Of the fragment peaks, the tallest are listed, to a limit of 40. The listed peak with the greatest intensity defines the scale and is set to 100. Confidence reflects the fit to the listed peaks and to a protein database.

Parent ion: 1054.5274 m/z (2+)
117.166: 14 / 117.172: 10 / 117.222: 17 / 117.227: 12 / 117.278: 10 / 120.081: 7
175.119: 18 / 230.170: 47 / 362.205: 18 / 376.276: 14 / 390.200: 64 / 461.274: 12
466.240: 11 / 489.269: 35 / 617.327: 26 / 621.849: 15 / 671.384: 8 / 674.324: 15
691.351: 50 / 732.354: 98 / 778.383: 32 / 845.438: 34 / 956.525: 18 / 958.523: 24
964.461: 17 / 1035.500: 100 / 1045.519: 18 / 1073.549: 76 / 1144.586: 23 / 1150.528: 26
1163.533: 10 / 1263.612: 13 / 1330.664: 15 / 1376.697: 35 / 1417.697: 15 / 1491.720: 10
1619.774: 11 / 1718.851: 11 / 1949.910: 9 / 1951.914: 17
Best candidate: [TMT6plex]-C[Carbamidomethyl]VQDLIDAWSPGASFGR - 0.99
Modifications: a TMT 6/10/11-plex tag on the N-terminus and carbamidomethylation on C1
Chemical formula: C90[13C]4H143N24[15N]O28S
Theoretical neutral mass: 2107.0360 Da
Share of listed intensity explained: 85%
Precursor neutral mass: 2107.040 Da
Cleavage: one end was not made by the enzyme
Annotated peaks: 175.119 is y1, 466.240 is y4, 691.351 is y7, 778.383 is y8, 964.461 is y9, 1035.500 is y10, 1150.528 is y11, 1263.612 is y12, 1376.697 is y13, 1491.720 is y14, 1619.774 is y15, 1718.851 is y16, 390.200 is b1, 489.269 is b2, 617.327 is b3, 732.354 is b4, 845.438 is b5, 958.523 is b6, 1073.549 is b7, 1144.586 is b8, 1330.664 is b9, 1417.697 is b10, 674.324 is y7-NH3, 362.205 is a1, 461.274 is a2, 1045.519 is parent-H2O++, 120.081 is Imm-F, 230.170 is intact tag

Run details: This one is from Oceanidesulfovibrio marinus. The proteins were cleaved with trypsin. Tandem mass spectra were obtained on Q Exactive Plus by means of HCD fragmentation.